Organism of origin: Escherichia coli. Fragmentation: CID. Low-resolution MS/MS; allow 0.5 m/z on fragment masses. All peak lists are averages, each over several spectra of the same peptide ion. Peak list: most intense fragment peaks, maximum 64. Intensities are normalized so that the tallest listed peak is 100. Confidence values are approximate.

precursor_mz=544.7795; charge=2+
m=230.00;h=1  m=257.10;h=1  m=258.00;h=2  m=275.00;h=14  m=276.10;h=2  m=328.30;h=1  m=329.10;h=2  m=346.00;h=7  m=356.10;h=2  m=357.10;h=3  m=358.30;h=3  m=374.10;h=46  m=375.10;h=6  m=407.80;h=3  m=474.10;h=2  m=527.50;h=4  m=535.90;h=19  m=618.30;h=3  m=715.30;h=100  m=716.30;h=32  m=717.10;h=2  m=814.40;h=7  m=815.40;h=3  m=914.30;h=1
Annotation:
618.30	y6
715.30	y7 +P
358.30	y7++
814.40	y8 +V
407.80	y8++
275.00	b2 +C[Carbamidomethyl]N
374.10	b3 +V
914.30	b9
258.00	b2-NH3
356.10	b3-H2O
357.10	b3-NH3
346.00	a3
535.90	p-H2O++
375.10	b3 iso1
716.30	y7 iso1
Interpretation: C[Carbamidomethyl]NVPGSSLVR
Certainty: secure
Formula: C44H77N15O15S; Share of listed intensity explained: 94%; Backbone bonds with an ion: 4 of 9; Source protein: Glutamine--fructose-6-phosphate aminotransferase [isomerizing] (glmS, P17169); Position in protein: 375-384